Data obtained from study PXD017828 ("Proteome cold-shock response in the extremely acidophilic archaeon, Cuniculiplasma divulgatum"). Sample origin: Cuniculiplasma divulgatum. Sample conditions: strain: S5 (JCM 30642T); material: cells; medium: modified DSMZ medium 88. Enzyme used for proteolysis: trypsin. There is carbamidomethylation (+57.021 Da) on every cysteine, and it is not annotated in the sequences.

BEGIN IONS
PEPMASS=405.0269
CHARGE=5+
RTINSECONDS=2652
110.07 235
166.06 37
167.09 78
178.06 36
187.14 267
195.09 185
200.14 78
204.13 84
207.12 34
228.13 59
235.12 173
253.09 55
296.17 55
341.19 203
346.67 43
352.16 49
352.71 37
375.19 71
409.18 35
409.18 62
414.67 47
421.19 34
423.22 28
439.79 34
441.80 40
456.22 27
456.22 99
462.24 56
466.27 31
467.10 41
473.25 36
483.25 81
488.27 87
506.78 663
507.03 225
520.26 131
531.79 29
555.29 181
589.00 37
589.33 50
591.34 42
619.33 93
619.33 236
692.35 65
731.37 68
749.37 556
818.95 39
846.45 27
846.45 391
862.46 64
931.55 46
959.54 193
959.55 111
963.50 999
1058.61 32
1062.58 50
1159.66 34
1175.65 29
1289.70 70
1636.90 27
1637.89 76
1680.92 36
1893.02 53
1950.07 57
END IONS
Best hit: AGQKPHINLVTIGHVDHGK (confidence 99%)
Modified residues: none
Formula: C89H145N29O25
Precursor error: +0.7 ppm
Bonds covered: 16 of 18
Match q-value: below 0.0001
Organism: Cuniculiplasma divulgatum
Residues the ladder does not order: P5-H6, G18-K19
Marked peaks: 110.07 [Imm-H], 195.09 [int. GH], 204.13 [y2], 235.12 [int. PH], 253.09 [int. DH], 341.19 [y3], 346.67 [y6(2+)], 352.16 [int. HVD], 375.19 [y7(2+)], 409.18 [int. GHVD], 423.22 [y8-NH3(2+)], 456.22 [y4], 462.24 [int. PHIN], 473.25 [y9-H2O(2+)], 531.79 [y10(2+)], 555.29 [y5], 589.00 [y16(3+)], 589.33 [y16(3+) M+1], 591.34 [a6], 619.33 [b6], 692.35 [y6], 731.37 [y7-H2O], 749.37 [y7], 818.95 [y15(2+)], 846.45 [b8], 862.46 [y8], 931.55 [a9], 959.55 [b9], 963.50 [y9], 1058.61 [b10], 1062.58 [y10], 1159.66 [b11], 1175.65 [y11], 1289.70 [y12], 1636.90 [y15], 1680.92 [b16], 1893.02 [y17], 1950.07 [y18]